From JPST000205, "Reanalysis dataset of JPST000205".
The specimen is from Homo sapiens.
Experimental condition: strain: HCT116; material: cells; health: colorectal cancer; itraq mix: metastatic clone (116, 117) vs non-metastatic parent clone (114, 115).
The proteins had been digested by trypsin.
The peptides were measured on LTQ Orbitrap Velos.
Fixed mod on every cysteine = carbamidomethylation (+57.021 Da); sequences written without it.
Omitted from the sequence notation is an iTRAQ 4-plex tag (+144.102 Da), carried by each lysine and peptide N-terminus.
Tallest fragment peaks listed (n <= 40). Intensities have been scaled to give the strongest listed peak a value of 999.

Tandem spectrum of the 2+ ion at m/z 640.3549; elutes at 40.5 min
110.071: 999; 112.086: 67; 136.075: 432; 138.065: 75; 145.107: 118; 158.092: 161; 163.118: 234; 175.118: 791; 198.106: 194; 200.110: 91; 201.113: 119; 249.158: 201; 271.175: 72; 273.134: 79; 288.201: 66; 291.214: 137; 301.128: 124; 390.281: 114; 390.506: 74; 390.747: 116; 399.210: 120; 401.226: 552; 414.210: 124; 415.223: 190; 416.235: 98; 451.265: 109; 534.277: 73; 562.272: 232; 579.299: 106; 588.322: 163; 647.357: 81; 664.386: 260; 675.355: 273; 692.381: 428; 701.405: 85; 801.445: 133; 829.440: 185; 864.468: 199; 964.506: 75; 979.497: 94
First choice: RDYLHYIR
Estimated confidence: 99%
Competing matches: none close
Mods: only the fixed ones | Molecular formula: C56[13C]3H90N17[15N]O14 | Calculated mass: 1278.6955 Da | Precursor error: -0.2 ppm | Bond coverage: 7 of 7 | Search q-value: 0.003 | Observed mass: 1278.695 Da
Peak labels:
110.071: 999 (immonium H); 112.086: 67 (immonium R-NH3); 136.075: 432 (immonium Y); 138.065: 75 (unknown); 145.107: 118 (intact tag); 158.092: 161 (y1-NH3); 163.118: 234 (unknown); 175.118: 791 (y1); 198.106: 194 (unknown); 200.110: 91 (unknown); 201.113: 119 (unknown); 249.158: 201 (unknown); 271.175: 72 (y2-NH3); 273.134: 79 (internal HY-CO); 288.201: 66 (y2); 291.214: 137 (unknown); 301.128: 124 (internal HY); 390.281: 114 (unknown); 390.506: 74 (unknown); 390.747: 116 (unknown); 399.210: 120 (b2-NH3); 401.226: 552 (unknown); 414.210: 124 (internal YLH); 415.223: 190 (b5 2+); 416.235: 98 (b2); 451.265: 109 (y3); 534.277: 73 (unknown); 562.272: 232 (b3-NH3); 579.299: 106 (b3); 588.322: 163 (y4); 647.357: 81 (unknown); 664.386: 260 (a4); 675.355: 273 (b4-NH3); 692.381: 428 (b4); 701.405: 85 (y5); 801.445: 133 (a5); 829.440: 185 (b5); 864.468: 199 (y6); 964.506: 75 (unknown); 979.497: 94 (y7)